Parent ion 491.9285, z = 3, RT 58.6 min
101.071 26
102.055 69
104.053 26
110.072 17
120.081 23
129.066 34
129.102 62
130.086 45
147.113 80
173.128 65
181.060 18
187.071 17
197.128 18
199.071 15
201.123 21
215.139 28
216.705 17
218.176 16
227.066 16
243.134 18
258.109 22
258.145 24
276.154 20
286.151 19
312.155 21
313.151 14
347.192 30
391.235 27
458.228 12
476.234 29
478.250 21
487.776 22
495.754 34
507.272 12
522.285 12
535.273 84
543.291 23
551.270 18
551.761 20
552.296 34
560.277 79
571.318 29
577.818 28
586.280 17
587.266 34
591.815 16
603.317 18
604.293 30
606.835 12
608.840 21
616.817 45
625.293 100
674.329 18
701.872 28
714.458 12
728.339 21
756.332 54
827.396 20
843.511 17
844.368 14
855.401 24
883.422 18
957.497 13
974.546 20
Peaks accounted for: y1 147.11 | y6 714.46 | y7 843.51 | y8 974.55 | y8++ 487.78 | y9++ 552.30 | y10++ 608.84 | y12++ 701.87 | b2 129.07 | b3 258.11 | y1-H2O 129.10 | y1-NH3 130.09 | y9-H2O++ 543.29 | a2 101.07 | imm(E) 102.06 | imm(M) 104.05
Call: AGEIEMELQRGIK
Confidence in the match: confident, 99%
Modifications: none
Error: -1.4 ppm
Explained intensity: 30%
Taxon: Mus musculus
Precursor neutral mass: 1472.764 Da
Residues the ladder does not order: L8-I12

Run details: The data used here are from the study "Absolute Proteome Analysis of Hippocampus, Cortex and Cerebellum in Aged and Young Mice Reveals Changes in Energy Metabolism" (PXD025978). The analysed material came from Mus musculus. The sample: strain: C57BL/10J; extract: SDS lysate, MED FASP LysC and trypsin digest. Proteins were subjected to digestion with trypsin. MS instrument: Q Exactive HF | fragmentation: HCD.